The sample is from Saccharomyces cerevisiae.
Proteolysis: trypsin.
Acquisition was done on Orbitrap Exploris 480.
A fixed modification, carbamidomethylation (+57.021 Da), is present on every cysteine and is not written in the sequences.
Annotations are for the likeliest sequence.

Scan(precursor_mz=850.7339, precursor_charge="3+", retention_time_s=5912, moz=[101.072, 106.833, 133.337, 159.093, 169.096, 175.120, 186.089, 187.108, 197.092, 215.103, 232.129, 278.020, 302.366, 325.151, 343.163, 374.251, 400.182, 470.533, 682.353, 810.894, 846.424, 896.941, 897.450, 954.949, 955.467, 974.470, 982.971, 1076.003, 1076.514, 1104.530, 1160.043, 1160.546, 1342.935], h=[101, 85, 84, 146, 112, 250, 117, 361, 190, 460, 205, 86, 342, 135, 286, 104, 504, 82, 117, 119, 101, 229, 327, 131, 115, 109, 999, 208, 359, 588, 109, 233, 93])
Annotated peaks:
y17++	982.971
y19++	1104.530
b4	400.182
b2	215.103
a2	187.108
y18++ iso1	1076.514
y15++ iso1	897.450
b3	343.163
y1	175.120
y20-NH3++ iso1	1160.546
y15++	896.941
y18++	1076.003
b2-H2O	197.092
immonium W	159.093
b3-H2O	325.151
y13++	810.894
QG internal	186.089
y11++	682.353
y17-NH3++	974.470
y20-NH3++	1160.043
y3	374.251
immonium Q	101.072
y14++	846.424
First choice: [Formyl]-SVQGWGDTAQEFGREELEEAKR
Confidence in the match: 40%
Other candidates: another sequence or form - 60%
Measured neutral mass: 2549.180 Da